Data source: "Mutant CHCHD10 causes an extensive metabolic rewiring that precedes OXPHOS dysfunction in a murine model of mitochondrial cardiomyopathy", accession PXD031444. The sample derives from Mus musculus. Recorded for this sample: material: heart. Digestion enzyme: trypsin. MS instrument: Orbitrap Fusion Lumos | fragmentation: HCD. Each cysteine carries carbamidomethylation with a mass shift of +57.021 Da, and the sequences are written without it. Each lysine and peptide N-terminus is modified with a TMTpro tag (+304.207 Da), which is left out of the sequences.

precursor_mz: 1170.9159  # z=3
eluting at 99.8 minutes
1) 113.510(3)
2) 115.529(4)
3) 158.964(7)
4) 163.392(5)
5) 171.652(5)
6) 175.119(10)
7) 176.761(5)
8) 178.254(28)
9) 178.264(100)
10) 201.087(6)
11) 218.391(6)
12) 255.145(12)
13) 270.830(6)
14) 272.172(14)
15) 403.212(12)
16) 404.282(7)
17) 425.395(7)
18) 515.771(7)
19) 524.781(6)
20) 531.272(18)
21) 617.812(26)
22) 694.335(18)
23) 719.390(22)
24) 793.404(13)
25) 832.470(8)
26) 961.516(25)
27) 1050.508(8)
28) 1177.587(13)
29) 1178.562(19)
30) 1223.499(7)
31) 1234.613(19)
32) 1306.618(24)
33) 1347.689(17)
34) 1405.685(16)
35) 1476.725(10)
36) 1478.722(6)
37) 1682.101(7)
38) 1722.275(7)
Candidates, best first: {"VAEDLESEGLMAEEVQAVQQQEVYGAMPR": "90%"}
Modifications: only the fixed ones | Calculated monoisotopic mass: 3509.6979 Da | Intensity explained: 56% | Bonds covered: 19 of 28 | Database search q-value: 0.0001 | Source protein: Spectrin alpha chain, non-erythrocytic 1 (Sptan1, P16546) | Organism: Mus musculus | Order not shown by the fragments: A2-D4, S7-E8, A12-Q16, Q21-E22, G25-A26
Ion assignments: 961.516 [b6], 1306.618 [y11], 719.390 [b4], 1234.613 [b9], 1178.562 [y10], 694.335 [y6], 531.272 [y5], 1347.689 [b10], 1405.685 [y12], 272.172 [y2], 1177.587 [b8], 793.404 [y7], 255.145 [y2-NH3], 403.212 [y3], 1476.725 [y13], 175.119 [y1], 1050.508 [y9], 832.470 [b5], 404.282 [b1], 1478.722 [b11], 201.087 [int. AE]